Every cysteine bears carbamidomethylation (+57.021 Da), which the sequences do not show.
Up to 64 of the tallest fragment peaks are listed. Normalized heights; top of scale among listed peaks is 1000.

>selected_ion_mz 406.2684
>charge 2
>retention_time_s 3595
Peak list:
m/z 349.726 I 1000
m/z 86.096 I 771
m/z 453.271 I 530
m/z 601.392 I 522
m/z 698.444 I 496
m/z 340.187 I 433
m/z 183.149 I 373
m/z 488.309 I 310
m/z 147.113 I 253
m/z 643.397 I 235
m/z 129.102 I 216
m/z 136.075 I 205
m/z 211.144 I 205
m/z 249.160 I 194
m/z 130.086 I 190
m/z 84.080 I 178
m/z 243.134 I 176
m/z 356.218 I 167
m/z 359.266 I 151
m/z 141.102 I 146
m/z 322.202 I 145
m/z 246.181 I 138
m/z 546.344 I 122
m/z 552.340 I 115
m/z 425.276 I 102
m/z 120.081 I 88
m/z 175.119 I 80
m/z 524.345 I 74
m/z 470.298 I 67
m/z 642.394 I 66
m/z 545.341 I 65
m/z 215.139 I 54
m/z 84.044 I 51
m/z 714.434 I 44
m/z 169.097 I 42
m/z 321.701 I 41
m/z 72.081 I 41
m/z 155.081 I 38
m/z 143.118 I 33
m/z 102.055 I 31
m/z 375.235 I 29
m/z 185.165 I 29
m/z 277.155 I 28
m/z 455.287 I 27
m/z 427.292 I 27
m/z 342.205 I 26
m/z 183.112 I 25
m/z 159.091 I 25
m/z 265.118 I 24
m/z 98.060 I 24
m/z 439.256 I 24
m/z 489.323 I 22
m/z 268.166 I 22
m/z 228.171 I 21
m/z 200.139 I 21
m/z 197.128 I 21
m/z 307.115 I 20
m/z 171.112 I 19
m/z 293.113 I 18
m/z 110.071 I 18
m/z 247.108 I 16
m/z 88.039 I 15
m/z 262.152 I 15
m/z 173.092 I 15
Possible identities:
1) LPLELVK: very strong, 99%
Chemical formula: C39H70N8O10
Theoretical neutral mass: 810.5215 Da
Mass error: +0.9 ppm
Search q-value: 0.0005
Species: Pisum sativum
Stretches of unproven order: none
Peak labels: 147.113 [y1], 246.181 [y2], 359.266 [y3], 488.309 [y4], 601.392 [y5], 698.444 [y6], 349.726 [y6^2+], 211.144 [b2], 453.271 [b4], 129.102 [y1-18], 130.086 [y1-17], 228.171 [y2-18], 470.298 [y4-18], 183.149 [a2], 425.276 [a4], 215.139 [int. LE-28], 243.134 [int. LE], 340.187 [int. PLE], 342.205 [int. ELV], 356.218 [int. LEL], 455.287 [int. LELV], 552.340 [int. PLELV], 72.081 [immonium V], 84.044 [immonium E-18], 84.080 [immonium K-17], 86.096 [immonium L/I], 102.055 [immonium E]

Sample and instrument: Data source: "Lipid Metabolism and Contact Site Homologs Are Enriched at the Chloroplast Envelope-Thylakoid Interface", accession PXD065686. Sample species: Lathyrus oleraceus. The study asks how lipids move from the chloroplast envelope to the thylakoid membrane, testing for direct membrane contacts. Pea chloroplast membranes were split into inner envelope and thylakoid fractions and then separated on continuous sucrose gradients. Serial gradient fractions were profiled by proteomics to find proteins enriched in an intermediate-density membrane population. The sample: material: chloroplast membrane fraction; extract: sucrose gradient membrane fraction, in-gel tryptic digest. The proteins underwent trypsin digestion. Spectrometer: Orbitrap Eclipse.